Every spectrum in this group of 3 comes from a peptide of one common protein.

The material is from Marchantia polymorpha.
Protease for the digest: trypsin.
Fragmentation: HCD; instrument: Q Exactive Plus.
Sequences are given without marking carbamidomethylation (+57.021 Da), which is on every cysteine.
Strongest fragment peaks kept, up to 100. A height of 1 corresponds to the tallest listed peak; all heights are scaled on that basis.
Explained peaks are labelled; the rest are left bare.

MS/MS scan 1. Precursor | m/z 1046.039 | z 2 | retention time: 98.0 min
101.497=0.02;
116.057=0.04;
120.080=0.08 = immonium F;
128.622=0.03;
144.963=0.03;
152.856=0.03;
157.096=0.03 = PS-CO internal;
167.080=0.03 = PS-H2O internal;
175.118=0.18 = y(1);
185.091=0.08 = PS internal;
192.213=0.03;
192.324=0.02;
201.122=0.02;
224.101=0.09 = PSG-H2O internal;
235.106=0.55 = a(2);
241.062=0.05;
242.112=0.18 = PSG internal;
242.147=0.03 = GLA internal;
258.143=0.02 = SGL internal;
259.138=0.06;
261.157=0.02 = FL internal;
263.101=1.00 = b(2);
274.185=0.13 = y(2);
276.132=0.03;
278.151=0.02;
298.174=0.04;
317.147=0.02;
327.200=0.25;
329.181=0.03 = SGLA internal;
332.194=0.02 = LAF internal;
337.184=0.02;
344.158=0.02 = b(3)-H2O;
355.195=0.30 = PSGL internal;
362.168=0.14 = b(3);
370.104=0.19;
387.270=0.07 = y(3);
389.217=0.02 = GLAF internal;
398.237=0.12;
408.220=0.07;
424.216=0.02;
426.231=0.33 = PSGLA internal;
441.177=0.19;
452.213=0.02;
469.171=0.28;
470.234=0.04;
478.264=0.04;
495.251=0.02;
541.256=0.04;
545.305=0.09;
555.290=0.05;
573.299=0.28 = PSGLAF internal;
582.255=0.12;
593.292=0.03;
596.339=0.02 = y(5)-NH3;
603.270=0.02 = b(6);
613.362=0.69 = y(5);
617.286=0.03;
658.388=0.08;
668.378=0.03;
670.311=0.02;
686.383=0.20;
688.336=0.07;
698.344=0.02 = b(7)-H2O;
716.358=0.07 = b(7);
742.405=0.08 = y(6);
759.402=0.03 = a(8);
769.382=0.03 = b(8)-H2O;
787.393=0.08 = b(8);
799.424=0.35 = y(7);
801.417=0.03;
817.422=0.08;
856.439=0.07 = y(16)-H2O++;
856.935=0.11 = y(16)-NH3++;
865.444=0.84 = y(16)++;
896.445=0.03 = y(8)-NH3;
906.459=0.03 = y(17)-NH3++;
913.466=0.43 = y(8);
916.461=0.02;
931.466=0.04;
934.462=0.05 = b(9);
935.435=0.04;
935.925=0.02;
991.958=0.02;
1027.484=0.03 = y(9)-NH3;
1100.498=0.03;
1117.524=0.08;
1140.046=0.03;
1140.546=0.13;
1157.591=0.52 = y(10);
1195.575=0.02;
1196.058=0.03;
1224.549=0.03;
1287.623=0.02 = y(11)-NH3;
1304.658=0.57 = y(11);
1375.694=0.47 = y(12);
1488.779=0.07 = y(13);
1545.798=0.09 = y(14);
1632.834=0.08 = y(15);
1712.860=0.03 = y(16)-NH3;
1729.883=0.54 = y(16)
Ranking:
#1 DFVPSGLAFLMNGEPEIVR (fairly high, 90%)

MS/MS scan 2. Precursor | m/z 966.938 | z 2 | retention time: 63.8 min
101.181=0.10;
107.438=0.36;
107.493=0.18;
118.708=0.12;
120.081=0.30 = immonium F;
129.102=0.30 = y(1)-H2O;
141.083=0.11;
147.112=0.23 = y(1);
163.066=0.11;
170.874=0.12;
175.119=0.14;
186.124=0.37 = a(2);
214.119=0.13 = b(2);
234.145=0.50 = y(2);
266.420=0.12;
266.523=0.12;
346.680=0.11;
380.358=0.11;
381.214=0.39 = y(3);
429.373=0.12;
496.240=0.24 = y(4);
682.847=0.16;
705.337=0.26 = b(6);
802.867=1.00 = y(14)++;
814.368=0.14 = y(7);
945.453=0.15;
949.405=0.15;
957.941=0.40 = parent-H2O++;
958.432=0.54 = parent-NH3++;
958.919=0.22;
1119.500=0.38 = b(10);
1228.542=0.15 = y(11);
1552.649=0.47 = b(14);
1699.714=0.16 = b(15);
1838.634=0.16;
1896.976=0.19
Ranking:
#1 NVDGYRPTTDNGFDFSK (high, 99%)

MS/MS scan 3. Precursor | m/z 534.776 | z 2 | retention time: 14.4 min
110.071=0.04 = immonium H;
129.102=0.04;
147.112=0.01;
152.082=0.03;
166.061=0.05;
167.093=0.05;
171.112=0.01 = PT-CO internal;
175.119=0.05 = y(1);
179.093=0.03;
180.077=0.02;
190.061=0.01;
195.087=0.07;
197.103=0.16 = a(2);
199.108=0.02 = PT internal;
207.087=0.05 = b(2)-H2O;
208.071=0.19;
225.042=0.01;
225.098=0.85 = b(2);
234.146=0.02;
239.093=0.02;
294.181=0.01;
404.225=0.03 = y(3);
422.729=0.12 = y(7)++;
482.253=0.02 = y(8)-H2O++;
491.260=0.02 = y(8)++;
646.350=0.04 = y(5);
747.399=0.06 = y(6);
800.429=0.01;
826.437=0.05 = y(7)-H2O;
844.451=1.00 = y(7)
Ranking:
#1 SHPTIETQR (high, 99%)

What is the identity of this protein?
Alkaline/neutral invertase (AXG93_2528s2080, A0A176WNW2).

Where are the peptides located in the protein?
NVDGYRPTTDNGFDFSK (23-39), SHPTIETQR (47-55), DFVPSGLAFLMNGEPEIVR (161-179).

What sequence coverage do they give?
45 of its 587 residues (8%).